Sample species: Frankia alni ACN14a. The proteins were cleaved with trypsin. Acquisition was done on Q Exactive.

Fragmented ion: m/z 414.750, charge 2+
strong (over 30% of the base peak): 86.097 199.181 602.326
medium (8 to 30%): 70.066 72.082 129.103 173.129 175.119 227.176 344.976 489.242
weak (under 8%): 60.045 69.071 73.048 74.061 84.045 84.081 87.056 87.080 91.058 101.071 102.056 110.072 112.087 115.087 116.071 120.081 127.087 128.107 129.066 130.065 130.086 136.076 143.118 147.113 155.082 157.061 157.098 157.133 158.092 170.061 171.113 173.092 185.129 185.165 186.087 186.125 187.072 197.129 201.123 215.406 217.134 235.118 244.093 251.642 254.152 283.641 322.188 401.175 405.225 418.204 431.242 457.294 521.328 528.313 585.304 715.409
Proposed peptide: ILLANER [0.99]
Cleavages seen: 5 of 6
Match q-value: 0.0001
From protein: Nudix hydrolase domain-containing protein (FRAAL6310, Q0RC94)
Location: 44-50
Protein's organism: Frankia alni
Observed mass: 827.485 Da
Stretches of unproven order: N5-E6
Ions assigned:
ion	m/z
imm. E-H2O	84.045
imm. L/I	86.097
imm. N	87.056
imm. E	102.056
imm. R-NH3	112.087
int. LA-CO	157.133
y1-NH3+	158.092
y1+	175.119
int. LA	185.129
int. AN	186.087
a2+	199.181
b2+	227.176
int. NE	244.093
y3-NH3+	401.175
y3+	418.204
y4+	489.242
y5-NH3+	585.304
y5+	602.326
y6+	715.409